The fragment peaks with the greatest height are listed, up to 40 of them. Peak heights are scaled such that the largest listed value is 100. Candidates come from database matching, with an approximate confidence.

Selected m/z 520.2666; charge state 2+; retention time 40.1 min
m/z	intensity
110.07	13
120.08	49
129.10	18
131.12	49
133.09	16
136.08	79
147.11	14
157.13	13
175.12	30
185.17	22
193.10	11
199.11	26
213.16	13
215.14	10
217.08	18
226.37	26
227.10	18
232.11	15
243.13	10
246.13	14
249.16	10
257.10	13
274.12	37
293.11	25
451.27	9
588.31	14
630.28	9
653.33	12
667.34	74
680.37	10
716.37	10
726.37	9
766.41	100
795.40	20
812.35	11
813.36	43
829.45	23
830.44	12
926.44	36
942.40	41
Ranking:
1. LC(cam)VSEIYR: 99%
PTMs: carbamidomethylation on C2
Molecular formula: C45H74N12O14S
Mass error: +1.8 ppm
Intensity explained: 39%
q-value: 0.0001
Organism: Homo sapiens
Precursor neutral mass: 1038.519 Da
Fragment annotation:
* 766.41 = y6
* 136.08 = Imm-Y
* 667.34 = y5
* 274.12 = b2
* 926.44 = y7
* 175.12 = y1
* 246.13 = a2
* 451.27 = y3

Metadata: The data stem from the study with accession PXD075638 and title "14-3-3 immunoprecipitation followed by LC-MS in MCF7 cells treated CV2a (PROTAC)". The sample material stems from Homo sapiens. Recorded for this sample: strain: MCF7; material: cells; extract: pan-14-3-3 immunoprecipitation. Enzyme: trypsin. MS instrument: Orbitrap Exploris 480 | fragmentation: HCD.